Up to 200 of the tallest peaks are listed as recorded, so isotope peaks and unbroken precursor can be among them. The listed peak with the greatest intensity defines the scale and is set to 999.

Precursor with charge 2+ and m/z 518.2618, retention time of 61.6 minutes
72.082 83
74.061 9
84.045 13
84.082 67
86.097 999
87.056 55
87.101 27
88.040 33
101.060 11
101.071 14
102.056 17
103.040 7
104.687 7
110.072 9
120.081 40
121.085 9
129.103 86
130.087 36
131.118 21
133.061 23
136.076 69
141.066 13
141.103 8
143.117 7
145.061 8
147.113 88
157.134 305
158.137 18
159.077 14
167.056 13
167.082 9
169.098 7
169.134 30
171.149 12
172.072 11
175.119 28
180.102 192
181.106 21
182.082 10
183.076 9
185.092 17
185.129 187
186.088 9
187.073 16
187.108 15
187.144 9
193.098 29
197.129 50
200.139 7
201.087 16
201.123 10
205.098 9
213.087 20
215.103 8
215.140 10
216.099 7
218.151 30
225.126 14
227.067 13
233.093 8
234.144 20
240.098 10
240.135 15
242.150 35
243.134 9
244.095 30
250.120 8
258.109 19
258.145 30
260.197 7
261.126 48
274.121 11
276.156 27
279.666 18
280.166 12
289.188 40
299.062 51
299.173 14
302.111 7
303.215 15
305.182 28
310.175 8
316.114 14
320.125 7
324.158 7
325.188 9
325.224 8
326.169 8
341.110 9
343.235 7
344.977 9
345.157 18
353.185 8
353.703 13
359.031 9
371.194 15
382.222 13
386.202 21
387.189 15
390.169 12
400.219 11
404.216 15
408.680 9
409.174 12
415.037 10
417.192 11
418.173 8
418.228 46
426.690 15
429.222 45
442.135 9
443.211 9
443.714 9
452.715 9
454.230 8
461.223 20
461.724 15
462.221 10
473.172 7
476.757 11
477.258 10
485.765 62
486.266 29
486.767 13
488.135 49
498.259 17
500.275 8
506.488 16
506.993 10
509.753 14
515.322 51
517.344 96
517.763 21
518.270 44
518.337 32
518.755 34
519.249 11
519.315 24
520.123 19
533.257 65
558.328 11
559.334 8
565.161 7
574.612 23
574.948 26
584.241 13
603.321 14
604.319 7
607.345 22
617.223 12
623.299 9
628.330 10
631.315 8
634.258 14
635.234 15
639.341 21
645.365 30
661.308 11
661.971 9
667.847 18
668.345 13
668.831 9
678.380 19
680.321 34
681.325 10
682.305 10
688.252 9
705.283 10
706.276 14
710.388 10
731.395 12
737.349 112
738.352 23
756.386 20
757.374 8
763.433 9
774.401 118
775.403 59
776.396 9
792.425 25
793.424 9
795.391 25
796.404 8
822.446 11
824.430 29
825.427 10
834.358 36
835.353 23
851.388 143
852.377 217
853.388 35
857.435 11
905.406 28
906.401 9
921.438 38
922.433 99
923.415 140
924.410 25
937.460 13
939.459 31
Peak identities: 84.045 imm. E-H2O; 84.082 imm. K-NH3; 86.097 imm. L/I; 87.056 imm. N; 87.101 imm. L/I+i; 88.040 imm. D; 102.056 imm. E; 120.081 imm. F; 121.085 imm. F+i; 129.103 y1-H2O; 130.087 y1-NH3; 147.113 y1; 157.134 a2; 158.137 a2+i; 172.072 internal NG; 183.076 internal EA-H2O; 185.129 b2; 186.088 internal AN; 200.139 y2-H2O; 201.087 internal EA; 201.123 y2-NH3; 205.098 internal GF; 218.151 y2; 289.188 y3; 299.173 b3; 316.114 internal DEA; 320.125 internal GFD; 400.219 y4-H2O; 417.192 y8-H2O(2+); 418.228 y4; 452.715 y9-H2O(2+); 509.753 parent-NH3(2+); 533.257 y5; 680.321 y6; 681.325 y6+i; 737.349 y7; 738.352 y7+i; 834.358 y8-NH3; 851.388 y8; 905.406 y9-NH3; 922.433 y9
Interpretation: IANGFDEAAK
Conf.: confident, 99%
Modifications: none; Calculated mass: 1034.5033 Da; Precursor error: +5.6 ppm; Backbone bonds with an ion: 9 of 9; Precursor neutral mass: 1034.509 Da

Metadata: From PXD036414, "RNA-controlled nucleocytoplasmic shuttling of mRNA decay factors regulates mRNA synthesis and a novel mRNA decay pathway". Taxon: Saccharomyces cerevisiae. Recorded for this sample: treatment: anti-FLAG pull-down (bait Xrn1-FLAG); extract: SDS-PAGE in-gel tryptic digest. The peptides come from proteins digested with trypsin. Instrument used: Q Exactive. Fragmentation used: HCD.